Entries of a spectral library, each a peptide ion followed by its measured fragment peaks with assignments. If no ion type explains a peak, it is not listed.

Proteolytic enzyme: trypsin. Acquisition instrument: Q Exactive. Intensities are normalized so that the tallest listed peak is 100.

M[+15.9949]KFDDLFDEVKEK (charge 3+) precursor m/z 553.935
120.081 100 imm F
129.102 39 y1-H2O
130.086 6 y1-NH3
147.112 7 y1
203.103 14 b3-H2O^2+
212.139 4 b2-CH4SO
258.144 8 y2-H2O
276.133 2 b2
307.677 2 y5-H2O^2+
378.127 4 internal FDD
392.144 3 internal FDE
404.249 7 y3
486.256 1 internal EVKE
491.208 2 internal FDDL
503.317 5 y4
589.261 1 b5-CH4SO
653.259 9 b5
747.387 11 y6
766.335 4 b6
894.454 6 y7
Est. probability: 0.99